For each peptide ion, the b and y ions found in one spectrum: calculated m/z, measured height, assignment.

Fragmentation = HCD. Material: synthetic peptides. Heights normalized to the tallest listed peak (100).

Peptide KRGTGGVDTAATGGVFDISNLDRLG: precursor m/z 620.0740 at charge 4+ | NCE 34
189.123	12	y2+
285.203	2	b2+
287.171	12	y5++
315.170	9	b10+++
328.696	3	b7++
344.193	3	y6++
345.224	34	y3+
386.209	15	b8++
387.709	3	y7++
391.539	2	b13+++
410.546	5	b14+++
436.733	9	b9++
443.569	1	b15+++
444.251	3	y8++
460.251	55	y4+
472.251	24	b10++
507.770	25	b11++
557.315	4	b6+
558.294	20	b12++
573.336	37	y5+
586.805	12	b13++
615.315	92	b14++
653.344	2	y12++
664.849	82	b15++
687.378	52	y6+
738.384	11	b16++
771.411	14	b8+
774.410	100	y7+
795.897	83	b17++
852.439	5	b18++
872.458	3	b9+
887.495	18	y8+
943.496	6	b10+
952.977	2	b20++
1002.521	15	y9+
1014.533	9	b11+
1115.580	3	b12+
1149.590	6	y10+
1229.623	3	b14+

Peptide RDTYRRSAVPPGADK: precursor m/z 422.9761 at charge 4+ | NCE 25
147.113	16	y1+
272.135	11	b2+
292.656	5	y6++
369.200	5	b9+++
401.551	16	b10+++
452.909	16	b12+++
473.256	26	y13+++
476.588	21	b13+++
487.251	11	y5+
514.931	100	b14+++
553.297	5	b9++
584.304	5	y6+

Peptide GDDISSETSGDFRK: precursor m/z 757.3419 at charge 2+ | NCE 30
147.113	13	y1+
173.056	7	b2+
288.083	80	b3+
401.167	11	b4+
450.282	27	y3+
488.199	12	b5+
557.262	27	y10++
613.804	19	y11++
622.331	15	y5+
671.318	14	y12++
709.363	27	y6+
810.410	38	y7+
939.453	24	y8+
1026.485	46	y9+
1113.517	100	y10+

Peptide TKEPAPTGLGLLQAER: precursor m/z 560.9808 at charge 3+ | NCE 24
175.119	6	y1+
230.150	12	b2+
252.132	5	y4++
304.162	11	y2+
308.674	23	y5++
312.671	4	b6++
359.193	10	b3+
363.195	4	b7++
365.216	10	y6++
375.199	33	y3+
391.706	13	b8++
393.727	9	y7++
448.248	25	b9++
450.269	7	y8++
476.759	21	b10++
478.780	3	y9++
503.257	92	y4+
527.282	20	b5+
533.301	28	b11++
577.830	23	y11++
589.843	15	b12++
613.349	3	y12++
616.341	100	y5+
653.872	8	b13++
661.875	7	y13++
689.390	4	b14++
725.383	8	b7+
726.396	6	y14++
729.425	26	y6+
782.404	38	b8+
786.447	98	y7+
895.488	14	b9+
899.531	7	y8+
952.510	29	b10+
956.552	12	y9+
1057.600	4	y10+
1065.594	18	b11+
1178.678	4	b12+

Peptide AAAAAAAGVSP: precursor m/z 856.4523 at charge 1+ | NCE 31
143.081	3	b2+
203.103	13	y2+
214.119	24	b3+
285.156	54	b4+
356.193	98	b5+
427.230	100	b6+
498.267	35	b7+
555.289	61	b8+
654.357	17	b9+
741.389	7	b10+

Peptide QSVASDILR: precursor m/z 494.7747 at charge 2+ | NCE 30
175.119	31	y1+
216.098	16	b2+
288.203	18	y2+
302.177	1	y5++
315.166	6	b3+
337.695	2	y6++
401.287	30	y3+
516.314	27	y4+
603.346	85	y5+
674.383	100	y6+
701.346	4	b7+
773.452	46	y7+
860.484	17	y8+

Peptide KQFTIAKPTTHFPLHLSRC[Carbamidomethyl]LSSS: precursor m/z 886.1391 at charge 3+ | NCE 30
257.161	13	b2+
404.229	16	b3+
505.277	6	b4+
523.756	16	y9++
618.361	13	b5+
627.354	16	b11++
628.824	45	y11++
689.398	13	b6+
700.888	29	b12++
702.359	26	y12++
770.888	6	y13++
796.362	23	y7+
805.956	6	b14++
817.493	10	b7+
874.486	16	b15++
909.446	29	y8+
920.462	61	y16++
984.510	19	y17++
1020.028	48	y18++
1046.505	23	y9+
1076.570	16	y19++
1127.094	26	y20++
1159.589	6	y10+
1200.628	45	y21++
1256.642	100	y11+
1264.658	10	y22++
1400.769	10	b12+
1403.710	6	y12+

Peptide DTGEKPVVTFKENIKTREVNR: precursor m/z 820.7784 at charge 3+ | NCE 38
175.119	97	y1+
217.082	28	b2+
274.103	15	b3+
289.162	7	y2+
388.230	20	y3+
403.146	13	b4+
517.273	13	y4+
565.325	11	y9++
628.294	5	b6+
629.847	6	y10++
673.374	7	y5+
693.894	10	y11++
767.428	13	y12++
817.952	31	y13++
867.487	27	y14++
917.021	14	y15++
965.547	100	y16++
1029.595	9	y17++

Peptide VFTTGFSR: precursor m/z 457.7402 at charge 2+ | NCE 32
175.119	6	y1+
247.144	20	b2+
262.151	3	y2+
348.192	2	b3+
409.219	4	y3+
466.241	24	y4+
567.289	31	y5+
668.336	100	y6+
815.405	19	y7+

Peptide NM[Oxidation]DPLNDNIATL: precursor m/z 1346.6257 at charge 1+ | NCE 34
262.086	56	b2+
377.113	100	b3+
474.165	19	b4+
587.249	33	b5+
701.292	18	b6+
816.319	22	b7+
930.362	13	b8+
970.520	4	y9+
1043.446	9	b9+

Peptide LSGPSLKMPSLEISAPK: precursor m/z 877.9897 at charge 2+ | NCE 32
147.113	11	y1+
201.123	3	b2+
244.166	100	y2+
315.203	16	y3+
355.198	3	b4+
402.235	17	y4+
442.230	9	b5+
515.319	8	y5+
555.314	10	b6+
556.313	3	b11++
620.834	8	b12++
644.361	3	y6+
683.409	8	b7+
749.421	7	y14++
777.932	18	y15++
814.449	23	b8+
821.448	10	y16++
941.530	45	y9+
1072.571	26	y10+
1111.618	6	b11+
1200.666	20	y11+
1240.661	12	b12+
1313.750	3	y12+
1511.814	7	b15+

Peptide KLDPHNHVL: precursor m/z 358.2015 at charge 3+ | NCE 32
132.102	46	y1+
231.170	31	y2+
242.186	9	b2+
296.166	4	b5++
310.169	35	y5++
353.188	4	b6++
357.213	100	b3+
358.696	49	y6++
368.229	30	y3+
421.717	4	b7++
482.272	20	y4+
591.325	11	b5+
619.331	32	y5+
705.368	14	b6+
716.384	11	y6+
842.427	3	b7+

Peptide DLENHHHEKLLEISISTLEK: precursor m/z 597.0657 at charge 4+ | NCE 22
147.113	10	y1+
229.118	10	b2+
276.155	5	y2+
289.163	7	y5++
345.705	14	y6++
389.221	16	y7++
445.763	10	y8++
456.234	3	b11+++
490.287	14	y4+
499.248	19	b12+++
536.943	64	b13+++
565.953	47	b14+++
577.319	100	y5+
603.648	16	b15+++
627.305	5	b10++
632.659	5	b16+++
638.686	3	y16+++
676.701	7	y17+++
683.847	12	b11++
690.403	41	y6+
704.036	12	b18+++
719.715	36	y18+++
748.368	40	b12++
777.435	74	y7+
804.910	29	b13++
848.426	33	b14++
890.519	10	y8+
904.968	3	b15++

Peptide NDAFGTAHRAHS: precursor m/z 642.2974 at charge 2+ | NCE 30
230.077	84	b2+
243.109	17	y2+
301.114	100	b3+
390.199	10	y7++
418.710	10	y8++
470.247	14	y4+
492.244	36	y9++
527.763	76	y10++
585.276	17	y11++
589.776	49	b11++
607.306	26	y5+
678.343	30	y6+
779.391	16	y7+
836.412	96	y8+
983.481	50	y9+
1041.486	15	b10+
1054.518	12	y10+